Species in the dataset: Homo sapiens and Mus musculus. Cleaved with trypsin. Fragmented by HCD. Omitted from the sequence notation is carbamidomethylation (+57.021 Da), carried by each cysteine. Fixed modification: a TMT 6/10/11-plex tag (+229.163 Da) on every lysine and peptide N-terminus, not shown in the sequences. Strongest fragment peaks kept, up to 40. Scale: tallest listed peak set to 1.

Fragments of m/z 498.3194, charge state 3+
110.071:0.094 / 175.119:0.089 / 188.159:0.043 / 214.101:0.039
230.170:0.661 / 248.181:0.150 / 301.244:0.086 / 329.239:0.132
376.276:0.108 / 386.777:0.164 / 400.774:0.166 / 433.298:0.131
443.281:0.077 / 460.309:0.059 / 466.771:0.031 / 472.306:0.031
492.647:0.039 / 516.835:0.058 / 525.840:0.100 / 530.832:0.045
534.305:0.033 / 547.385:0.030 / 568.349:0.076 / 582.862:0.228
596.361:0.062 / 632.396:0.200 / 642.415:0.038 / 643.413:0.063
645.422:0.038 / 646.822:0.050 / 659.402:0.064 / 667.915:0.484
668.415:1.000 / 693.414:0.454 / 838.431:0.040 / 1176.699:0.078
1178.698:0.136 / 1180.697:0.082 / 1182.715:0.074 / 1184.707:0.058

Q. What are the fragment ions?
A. whole tag at 230.170, a1 at 301.244, b1 at 329.239, y1 at 376.276, b3^2+ at 400.774, y2 at 433.298, b2 at 443.281, parent-NH3^3+ at 492.647, y5^2+ at 525.840, b5^2+ at 530.832, y6^2+ at 582.862, y3 at 596.361, y4 at 693.414

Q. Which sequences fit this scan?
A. VNKPYGK - 0.99

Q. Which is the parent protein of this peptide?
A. Histone-lysine N-methyltransferase NSD2 (NSD2, O96028, Homo sapiens), residues 996 to 1002; it is shared, with other genes numbering 1.

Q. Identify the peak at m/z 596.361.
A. m/z 596.361 corresponds to y3, i.e. the last 3 residues (YGK), charge 1+.

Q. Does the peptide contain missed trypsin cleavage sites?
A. No missed sites.